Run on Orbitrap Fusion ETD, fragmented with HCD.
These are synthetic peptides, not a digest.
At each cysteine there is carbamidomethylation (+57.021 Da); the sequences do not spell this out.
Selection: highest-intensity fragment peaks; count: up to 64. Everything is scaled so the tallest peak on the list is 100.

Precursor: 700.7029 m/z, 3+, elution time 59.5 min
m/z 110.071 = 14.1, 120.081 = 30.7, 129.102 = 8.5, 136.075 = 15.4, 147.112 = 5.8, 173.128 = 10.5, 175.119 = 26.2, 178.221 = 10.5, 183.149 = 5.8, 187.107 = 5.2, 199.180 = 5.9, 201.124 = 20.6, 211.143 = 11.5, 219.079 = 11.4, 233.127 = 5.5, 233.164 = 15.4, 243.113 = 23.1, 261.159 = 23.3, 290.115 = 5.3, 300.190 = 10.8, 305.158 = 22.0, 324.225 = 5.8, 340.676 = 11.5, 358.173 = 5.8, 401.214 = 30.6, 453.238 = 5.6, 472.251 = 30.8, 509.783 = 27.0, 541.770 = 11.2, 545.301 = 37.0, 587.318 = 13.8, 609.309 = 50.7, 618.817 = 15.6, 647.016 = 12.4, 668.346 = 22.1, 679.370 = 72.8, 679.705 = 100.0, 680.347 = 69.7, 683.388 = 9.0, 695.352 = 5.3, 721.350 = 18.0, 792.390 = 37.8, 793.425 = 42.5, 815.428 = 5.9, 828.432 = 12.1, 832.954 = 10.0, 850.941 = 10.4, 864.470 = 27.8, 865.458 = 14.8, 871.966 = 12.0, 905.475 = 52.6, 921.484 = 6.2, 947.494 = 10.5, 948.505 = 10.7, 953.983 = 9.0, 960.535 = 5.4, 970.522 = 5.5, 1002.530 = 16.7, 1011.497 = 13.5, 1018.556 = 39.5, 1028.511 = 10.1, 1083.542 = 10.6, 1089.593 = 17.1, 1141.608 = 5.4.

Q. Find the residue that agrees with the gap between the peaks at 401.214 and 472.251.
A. Observed difference: 71.037. Matching residue: alanine (A). Residue mass: 71.037.

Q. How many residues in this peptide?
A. It has 19 residues.

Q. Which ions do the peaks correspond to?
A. y1 +R at 175.119, y3 +PE at 401.214, y4 +A at 472.251, y5 +H at 609.309, y5++ at 305.158, y6 +A at 680.347, y6++ at 340.676, y7 +I at 793.425, y8 +A at 864.470, y9 +M(+15.99) at 1011.497, y10++ +A at 541.770, y16++ at 871.966, y18+++ +PY at 668.346, b3 +PPY at 358.173, b6 +SYI at 721.350, b7 +A at 792.390, b8 +L at 905.475, b9 +I at 1018.556, b10 +A at 1089.593, y9-CH4SO at 947.494, prec-CH4SO+++ at 679.370, int AM(+15.99) at 219.079, int AM(+15.99)A at 290.115, immonium H at 110.071, immonium Y at 136.075, prec-CH4SO+++ 13C at 679.705, y9-CH4SO 13C at 948.505

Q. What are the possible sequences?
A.
* PPYSYIALIAM(+15.99)AIAHAPER (very high)